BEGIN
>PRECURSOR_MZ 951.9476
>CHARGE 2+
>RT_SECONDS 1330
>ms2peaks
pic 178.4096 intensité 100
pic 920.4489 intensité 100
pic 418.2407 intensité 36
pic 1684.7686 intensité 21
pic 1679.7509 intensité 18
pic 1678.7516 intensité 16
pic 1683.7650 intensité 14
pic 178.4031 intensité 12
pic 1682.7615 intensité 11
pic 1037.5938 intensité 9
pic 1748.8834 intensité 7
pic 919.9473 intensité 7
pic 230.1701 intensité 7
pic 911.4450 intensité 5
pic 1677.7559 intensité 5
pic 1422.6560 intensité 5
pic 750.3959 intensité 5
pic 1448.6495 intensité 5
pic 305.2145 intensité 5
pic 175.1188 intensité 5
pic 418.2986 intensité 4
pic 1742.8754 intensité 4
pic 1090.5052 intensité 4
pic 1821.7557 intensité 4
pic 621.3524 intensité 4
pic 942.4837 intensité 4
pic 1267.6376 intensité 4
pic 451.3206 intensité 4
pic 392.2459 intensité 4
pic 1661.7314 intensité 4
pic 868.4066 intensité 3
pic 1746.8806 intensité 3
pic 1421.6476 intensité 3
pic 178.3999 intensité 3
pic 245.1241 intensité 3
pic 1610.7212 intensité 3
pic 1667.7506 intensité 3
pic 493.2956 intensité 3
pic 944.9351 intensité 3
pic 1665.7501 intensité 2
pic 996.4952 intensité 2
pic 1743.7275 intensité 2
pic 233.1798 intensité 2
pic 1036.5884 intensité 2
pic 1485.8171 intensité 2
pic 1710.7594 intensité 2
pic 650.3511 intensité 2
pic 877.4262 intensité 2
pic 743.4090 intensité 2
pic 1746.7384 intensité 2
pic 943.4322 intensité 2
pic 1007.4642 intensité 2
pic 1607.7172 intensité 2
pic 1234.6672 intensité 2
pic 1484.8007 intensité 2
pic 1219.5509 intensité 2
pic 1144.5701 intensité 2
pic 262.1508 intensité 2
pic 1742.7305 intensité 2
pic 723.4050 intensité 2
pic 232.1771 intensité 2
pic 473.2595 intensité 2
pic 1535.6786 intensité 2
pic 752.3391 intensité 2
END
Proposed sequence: [TMTpro]-STQEM[Oxidation]YFYDGVSR (confidence 90%)
PTMs: a TMTpro tag on the N-terminus and oxidation on M5
Error: +0.9 ppm
Source protein: Glutamate-rich protein 1 (ERICH1, Q86X53)
Location: 346-358
Protein's organism: Homo sapiens
Measured neutral mass: 1901.881 Da
Order not shown by the fragments: M5-D9, G10-V11
Marked peaks:
ion	m/z
y1	175.12
y2	262.15
y4	418.24
b1	392.25
b2	493.30
b3	621.35
b4	750.40
y2-NH3	245.12
b6-CH4SO	996.50
b9-CH4SO	1421.65
b12-H2O	1710.76
p-CH4SO++	919.95
p-NH3++	943.43
whole tag	305.21
b9-CH4SO 13C	1422.66

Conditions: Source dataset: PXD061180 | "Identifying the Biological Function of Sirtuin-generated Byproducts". Sample species: Homo sapiens. Experimental condition: strain: HCT116; material: cell lysate; extract: soluble fraction after 48-58 °C heat gradient; multiplexed treatments: water control, O-acetyl-ADP-ribose, ADP-ribose, nicotinamide, NAD, AMP (1 mM each). Proteins were digested with trypsin. Spectra were acquired by HCD fragmentation; the instrument was Orbitrap Fusion Lumos.